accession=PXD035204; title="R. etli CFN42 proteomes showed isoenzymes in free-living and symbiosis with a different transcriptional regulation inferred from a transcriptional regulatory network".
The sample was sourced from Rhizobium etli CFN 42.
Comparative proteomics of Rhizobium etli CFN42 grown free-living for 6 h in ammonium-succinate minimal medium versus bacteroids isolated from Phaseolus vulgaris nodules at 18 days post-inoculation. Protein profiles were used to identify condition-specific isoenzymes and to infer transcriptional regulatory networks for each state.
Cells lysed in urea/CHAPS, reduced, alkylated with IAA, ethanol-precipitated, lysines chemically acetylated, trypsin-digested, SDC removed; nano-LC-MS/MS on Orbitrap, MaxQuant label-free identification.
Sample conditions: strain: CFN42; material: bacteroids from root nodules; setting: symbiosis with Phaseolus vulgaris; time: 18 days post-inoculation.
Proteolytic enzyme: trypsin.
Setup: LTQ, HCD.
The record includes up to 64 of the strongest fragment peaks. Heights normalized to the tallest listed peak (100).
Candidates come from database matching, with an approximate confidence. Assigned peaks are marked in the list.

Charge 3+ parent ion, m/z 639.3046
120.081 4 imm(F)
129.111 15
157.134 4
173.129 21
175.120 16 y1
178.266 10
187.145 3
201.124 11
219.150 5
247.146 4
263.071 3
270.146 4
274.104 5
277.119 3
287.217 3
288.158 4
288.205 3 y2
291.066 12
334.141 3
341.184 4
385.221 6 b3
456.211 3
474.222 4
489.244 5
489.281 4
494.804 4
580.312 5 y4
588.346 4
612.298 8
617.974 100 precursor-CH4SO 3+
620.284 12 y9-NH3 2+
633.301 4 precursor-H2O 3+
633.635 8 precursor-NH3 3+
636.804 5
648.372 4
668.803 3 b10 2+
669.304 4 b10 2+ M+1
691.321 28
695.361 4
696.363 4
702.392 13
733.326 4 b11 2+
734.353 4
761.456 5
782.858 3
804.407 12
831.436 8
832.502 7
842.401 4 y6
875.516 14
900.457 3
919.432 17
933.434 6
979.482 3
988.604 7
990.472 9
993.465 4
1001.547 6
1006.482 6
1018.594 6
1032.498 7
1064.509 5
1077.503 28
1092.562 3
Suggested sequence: RLDQM[Oxidation]REEFDEYLR, probability 90%
Chemical formula: C81H126N24O28S; Theoretical neutral mass: 1914.8894 Da; Precursor error: +1.3 ppm; Share of listed intensity explained: 32%; Cleavages seen: 6 of 13; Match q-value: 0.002; Protein: Hypothetical conserved protein (RHE_CH00018, Q2KE85); Location: 123-136; Measured neutral mass: 1914.892 Da